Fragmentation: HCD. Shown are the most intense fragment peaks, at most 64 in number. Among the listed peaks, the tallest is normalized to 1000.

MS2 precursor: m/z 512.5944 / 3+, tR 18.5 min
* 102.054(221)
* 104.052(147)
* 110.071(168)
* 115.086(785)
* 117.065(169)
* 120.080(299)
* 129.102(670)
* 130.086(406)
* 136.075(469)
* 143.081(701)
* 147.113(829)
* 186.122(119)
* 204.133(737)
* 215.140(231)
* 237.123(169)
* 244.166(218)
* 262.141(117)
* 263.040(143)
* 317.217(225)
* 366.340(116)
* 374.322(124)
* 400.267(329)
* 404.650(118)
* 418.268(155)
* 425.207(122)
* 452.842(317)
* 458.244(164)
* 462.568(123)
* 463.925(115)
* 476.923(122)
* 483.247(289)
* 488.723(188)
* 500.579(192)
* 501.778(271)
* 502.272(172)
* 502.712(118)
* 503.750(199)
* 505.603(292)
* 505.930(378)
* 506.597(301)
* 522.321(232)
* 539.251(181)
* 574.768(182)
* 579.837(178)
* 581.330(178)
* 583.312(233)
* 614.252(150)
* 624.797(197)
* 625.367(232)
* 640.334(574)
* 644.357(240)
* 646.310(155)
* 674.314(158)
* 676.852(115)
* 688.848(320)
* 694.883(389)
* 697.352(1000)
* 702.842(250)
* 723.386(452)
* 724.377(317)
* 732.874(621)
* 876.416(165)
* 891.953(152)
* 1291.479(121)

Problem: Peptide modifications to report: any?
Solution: No, none.

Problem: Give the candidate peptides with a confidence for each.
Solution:
- AANNYARGHYTIGK, 0.99

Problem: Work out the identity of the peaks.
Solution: imm(H) at 110.071 | a2 at 115.086 | y1-H2O at 129.102 | y1-NH3 at 130.086 | imm(Y) at 136.075 | b2 at 143.081 | y1 at 147.113 | y2-H2O at 186.122 | y2 at 204.133 | internal TI at 215.140 | y3 at 317.217 | y4 at 418.268 | y9++ at 501.778 | parent-H2O+++ at 506.597 | y5 at 581.330 | y10++ at 583.312 | y11++ at 640.334 | y12-NH3++ at 688.848 | y12++ at 697.352 | y13++ at 732.874